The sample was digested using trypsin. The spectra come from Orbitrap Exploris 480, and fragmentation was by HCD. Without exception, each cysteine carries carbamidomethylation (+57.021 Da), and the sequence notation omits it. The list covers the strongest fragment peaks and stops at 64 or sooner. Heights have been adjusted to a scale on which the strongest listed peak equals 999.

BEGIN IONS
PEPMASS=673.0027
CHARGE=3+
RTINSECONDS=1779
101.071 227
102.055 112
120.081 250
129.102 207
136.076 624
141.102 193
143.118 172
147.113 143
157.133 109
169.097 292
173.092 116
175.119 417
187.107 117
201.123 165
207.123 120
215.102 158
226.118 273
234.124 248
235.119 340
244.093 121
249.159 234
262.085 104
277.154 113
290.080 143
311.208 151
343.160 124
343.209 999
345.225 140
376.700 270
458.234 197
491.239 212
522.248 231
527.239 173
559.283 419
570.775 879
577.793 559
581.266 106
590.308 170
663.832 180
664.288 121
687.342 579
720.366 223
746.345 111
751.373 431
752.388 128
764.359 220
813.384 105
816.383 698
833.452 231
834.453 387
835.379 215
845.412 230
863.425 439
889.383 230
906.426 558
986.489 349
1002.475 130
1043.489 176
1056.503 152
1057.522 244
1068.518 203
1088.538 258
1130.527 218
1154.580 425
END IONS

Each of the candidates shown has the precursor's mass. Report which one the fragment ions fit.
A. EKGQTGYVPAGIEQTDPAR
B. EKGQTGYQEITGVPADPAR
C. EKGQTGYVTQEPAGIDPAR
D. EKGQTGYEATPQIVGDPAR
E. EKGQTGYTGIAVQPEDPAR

A = EKGQTGYVPAGIEQTDPAR.

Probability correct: 99%
Fragment ions: [(343.209, "y3"), (816.383, "y7"), (136.076, "Imm-Y"), (687.342, "y6"), (577.793, "y11²⁺"), (863.425, "b8"), (1154.580, "y11"), (559.283, "y5"), (175.119, "y1"), (986.489, "y9"), (169.097, "int PA"), (226.118, "int PAG"), (1088.538, "b11"), (1057.522, "y10"), (845.412, "b8-H2O"), (101.071, "Imm-Q"), (764.359, "b7"), (458.234, "y4"), (141.102, "int PA-CO"), (102.055, "a1"), (746.345, "b7-H2O")]